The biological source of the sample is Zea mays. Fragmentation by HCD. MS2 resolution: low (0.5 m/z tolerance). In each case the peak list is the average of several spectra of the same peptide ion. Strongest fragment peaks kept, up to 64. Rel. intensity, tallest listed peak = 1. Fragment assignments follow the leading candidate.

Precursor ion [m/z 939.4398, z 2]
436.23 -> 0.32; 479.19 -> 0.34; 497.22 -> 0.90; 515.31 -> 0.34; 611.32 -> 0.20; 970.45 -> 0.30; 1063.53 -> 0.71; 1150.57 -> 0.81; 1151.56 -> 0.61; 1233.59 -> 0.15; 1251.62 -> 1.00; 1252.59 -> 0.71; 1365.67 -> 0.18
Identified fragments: y4 436.23, y10 1063.53, y11 1150.57, y12 1251.62, y5-H2O 515.31, y12-H2O 1233.59, b4-NH3 497.22, b9-NH3 970.45, y11 isotope 1151.56, y12 isotope 1252.59
Best hit: QKQELTSGDEQTPN[Deamidated]SSK (about even) / QKQELTSGDEQ[Deamidated]TPNSSK (less likely)
The fragments leave the site open.